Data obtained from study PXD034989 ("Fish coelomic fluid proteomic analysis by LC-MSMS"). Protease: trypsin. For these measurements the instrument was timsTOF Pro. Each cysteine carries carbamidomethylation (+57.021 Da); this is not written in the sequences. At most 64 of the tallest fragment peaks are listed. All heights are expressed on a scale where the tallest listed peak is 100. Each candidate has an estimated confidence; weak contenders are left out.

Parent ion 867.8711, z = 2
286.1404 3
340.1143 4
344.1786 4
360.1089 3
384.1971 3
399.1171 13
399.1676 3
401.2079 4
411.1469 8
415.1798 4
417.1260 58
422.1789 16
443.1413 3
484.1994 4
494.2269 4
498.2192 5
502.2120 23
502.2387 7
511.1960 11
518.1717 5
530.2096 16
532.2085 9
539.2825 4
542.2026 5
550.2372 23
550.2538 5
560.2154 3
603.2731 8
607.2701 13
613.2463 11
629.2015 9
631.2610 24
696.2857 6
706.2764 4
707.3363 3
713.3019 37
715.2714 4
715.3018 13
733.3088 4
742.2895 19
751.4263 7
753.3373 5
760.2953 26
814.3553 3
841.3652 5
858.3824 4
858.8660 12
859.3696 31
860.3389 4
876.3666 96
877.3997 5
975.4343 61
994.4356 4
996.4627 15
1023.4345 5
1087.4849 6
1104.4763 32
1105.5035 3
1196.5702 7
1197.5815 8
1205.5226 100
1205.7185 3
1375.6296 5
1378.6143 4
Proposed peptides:
- DDEGITEVYYQCSR, probability 0.99
Mass error: +4.2 ppm
Intensity explained: 74%
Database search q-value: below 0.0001
Neutral mass: 1733.728 Da
Marked peaks:
* 1205.5226 = y(9)+
* 876.3666 = y(6)+
* 975.4343 = y(7)+
* 417.1260 = b(4)+
* 713.3019 = y(5)+
* 1104.4763 = y(8)+
* 859.3696 = b(8)+
* 760.2953 = b(7)+
* 631.2610 = b(6)+
* 502.2120 = a(5)+
* 550.2372 = y(4)+
* 742.2895 = b(7)-H2O+
* 422.1789 = y(3)+
* 530.2096 = b(5)+
* 399.1171 = b(4)-H2O+
* 858.8660 = prec-H2O++
* 613.2463 = b(6)-H2O+
* 603.2731 = y(9)++
* 696.2857 = y(5)-NH3+
* 841.3652 = b(8)-H2O+
* 1375.6296 = y(11)+
* 344.1786 = int. ITE
* 415.1798 = int. DEGI
* 360.1089 = b(3)+